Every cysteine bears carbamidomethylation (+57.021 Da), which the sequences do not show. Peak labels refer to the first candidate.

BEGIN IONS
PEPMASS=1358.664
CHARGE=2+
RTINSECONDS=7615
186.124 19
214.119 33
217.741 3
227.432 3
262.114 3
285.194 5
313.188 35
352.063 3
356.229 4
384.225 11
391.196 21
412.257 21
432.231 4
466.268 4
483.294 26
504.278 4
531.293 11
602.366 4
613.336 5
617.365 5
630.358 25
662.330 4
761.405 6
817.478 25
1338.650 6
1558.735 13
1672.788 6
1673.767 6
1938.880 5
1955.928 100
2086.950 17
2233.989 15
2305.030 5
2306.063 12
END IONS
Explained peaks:
- a2, 186.124
- b2, 214.119
- a3, 285.194
- b3, 313.188
- y3, 391.196
- b4, 412.257
- b5-NH3, 466.268
- b5, 483.294
- y4, 504.278
- a6, 602.366
- b6-NH3, 613.336
- y5, 617.365
- b6, 630.358
- b7, 761.405
- y7, 817.478
- y11, 1338.650
- y13, 1558.735
- y14, 1672.788
- y16-NH3, 1938.880
- y16, 1955.928
- y17, 2086.950
- y18, 2233.989
- y19, 2305.030
Candidate: NVVVAFMPWNGYNYEDSILISER (high)
PTMs: none
Calculated mass: 2715.3003 Da
Backbone bonds with an ion: 13 of 22
Protein match: DNA-directed RNA polymerase subunit beta (rpoB, A1B015)
Location: 822-844
Measured neutral mass: 2715.313 Da
Order taken from the database: N1-V2, P8-W9, G11-Y12, N13-D16, S17-I18, S21-R23

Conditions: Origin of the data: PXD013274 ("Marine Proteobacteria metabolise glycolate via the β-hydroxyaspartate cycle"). The sample was sourced from Paracoccus denitrificans PD1222. Sample conditions: strain: PD1222; material: cells; time: mid-exponential phase; extract: SDS lysate, tryptic peptides (SP3). The proteins were cleaved with trypsin. Tandem mass spectra were obtained on Q Exactive.